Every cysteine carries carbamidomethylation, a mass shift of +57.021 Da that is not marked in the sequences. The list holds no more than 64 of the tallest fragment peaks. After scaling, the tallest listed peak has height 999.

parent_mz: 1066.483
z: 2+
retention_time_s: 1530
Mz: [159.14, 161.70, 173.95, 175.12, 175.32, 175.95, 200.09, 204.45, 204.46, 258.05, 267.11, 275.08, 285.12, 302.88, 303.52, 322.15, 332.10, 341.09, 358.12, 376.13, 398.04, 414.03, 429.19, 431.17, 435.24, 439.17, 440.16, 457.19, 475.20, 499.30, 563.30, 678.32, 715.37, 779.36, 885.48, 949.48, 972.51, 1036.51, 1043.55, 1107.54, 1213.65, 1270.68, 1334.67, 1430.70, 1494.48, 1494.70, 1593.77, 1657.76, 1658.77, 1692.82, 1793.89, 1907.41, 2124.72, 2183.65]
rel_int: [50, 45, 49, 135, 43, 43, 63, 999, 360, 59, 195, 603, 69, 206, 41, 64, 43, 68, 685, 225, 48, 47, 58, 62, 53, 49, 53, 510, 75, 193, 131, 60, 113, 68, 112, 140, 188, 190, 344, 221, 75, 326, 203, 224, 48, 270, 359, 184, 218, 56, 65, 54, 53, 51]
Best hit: NCTVYCGGIASGLTDQLM[+15.9949]R
Confidence in the match: 99%
PTMs: oxidation on M18; Matched intensity: 65%; Cleavages seen: 14 of 18; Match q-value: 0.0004; Species: Mus musculus
Fragment assignments: 175.12 y1, 322.15 y2, 435.24 y3, 563.30 y4, 678.32 y5, 779.36 y6, 949.48 y8, 1036.51 y9, 1107.54 y10, 1334.67 y13, 1494.70 y14, 1657.76 y15, 275.08 b2, 376.13 b3, 475.20 b4, 499.30 y4-CH4SO, 715.37 y6-CH4SO, 885.48 y8-CH4SO, 972.51 y9-CH4SO, 1043.55 y10-CH4SO, 1213.65 y12-CH4SO, 1430.70 y14-CH4SO, 1593.77 y15-CH4SO, 1692.82 y16-CH4SO, 1793.89 y17-CH4SO, 258.05 b2-NH3, 358.12 b3-H2O, 457.19 b4-H2O, 1658.77 y15 M+1

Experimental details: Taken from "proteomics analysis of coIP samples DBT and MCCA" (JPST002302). The sample derives from Mus musculus. Recorded for this sample: genotype: wild type; treatment: IgG control pull-down. The proteins underwent trypsin digestion. The fragmentation method was HCD, and the measurements were made on Q Exactive.